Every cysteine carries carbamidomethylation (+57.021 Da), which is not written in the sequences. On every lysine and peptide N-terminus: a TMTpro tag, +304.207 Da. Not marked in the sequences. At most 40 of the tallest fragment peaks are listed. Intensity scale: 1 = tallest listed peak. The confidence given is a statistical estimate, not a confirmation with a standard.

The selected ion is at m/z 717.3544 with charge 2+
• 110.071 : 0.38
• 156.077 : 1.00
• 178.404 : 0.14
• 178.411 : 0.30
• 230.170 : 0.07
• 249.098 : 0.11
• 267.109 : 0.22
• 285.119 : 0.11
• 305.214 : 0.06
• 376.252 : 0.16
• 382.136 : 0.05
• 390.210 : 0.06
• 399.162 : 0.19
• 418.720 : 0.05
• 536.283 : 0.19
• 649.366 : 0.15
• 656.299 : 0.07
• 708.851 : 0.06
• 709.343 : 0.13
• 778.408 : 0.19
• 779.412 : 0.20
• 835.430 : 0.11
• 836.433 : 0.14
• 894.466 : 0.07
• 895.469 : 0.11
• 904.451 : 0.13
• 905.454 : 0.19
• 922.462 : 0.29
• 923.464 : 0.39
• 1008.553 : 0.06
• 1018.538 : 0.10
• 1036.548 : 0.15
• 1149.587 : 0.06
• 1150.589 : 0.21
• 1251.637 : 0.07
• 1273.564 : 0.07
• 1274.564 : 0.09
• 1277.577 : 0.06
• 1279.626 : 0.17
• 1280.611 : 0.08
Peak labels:
- 156.077: y1 +H
- 285.119: y2 +E
- 399.162: y3 +N
- 656.299: y6 +GSI
- 376.252: b1 +A
- 536.283: b2 +C
- 649.366: b3 +L
- 778.408: b4 +E
- 835.430: b5 +G
- 922.462: b6 +S
- 1149.587: b8 +IN
- 267.109: y2-H2O
- 382.136: y3-NH3
- 904.451: b6-H2O
- 894.466: a6
- 110.071: immonium H
- 305.214: intact tag
Proposed peptide: ACLEGSINEH
Confidence in the match: near certain
Chemical formula: C53[13C]7H97N15[15N]2O21S; Mass error: +0.1 ppm; Explained intensity: 54%; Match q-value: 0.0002; Source protein: RPA-interacting protein (RPAIN, Q86UA6); Position in protein: 174-183; Organism: Homo sapiens; Observed mass: 1432.694 Da; Specificity: one end was not made by the enzyme; Order not shown by the fragments: none

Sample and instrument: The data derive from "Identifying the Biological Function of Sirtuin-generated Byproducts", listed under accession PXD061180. Source organism: Homo sapiens. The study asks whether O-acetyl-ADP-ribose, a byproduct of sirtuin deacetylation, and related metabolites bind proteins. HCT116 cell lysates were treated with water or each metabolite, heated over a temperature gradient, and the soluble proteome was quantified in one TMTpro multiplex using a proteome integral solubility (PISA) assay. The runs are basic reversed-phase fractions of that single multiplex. Conditions of this sample: strain: HCT116; material: cell lysate; extract: soluble fraction after 48-58 °C heat gradient; multiplexed treatments: water control, O-acetyl-ADP-ribose, ADP-ribose, nicotinamide, NAD, AMP (1 mM each). Enzymatic digestion was performed using trypsin. Setup: Orbitrap Fusion Lumos, HCD.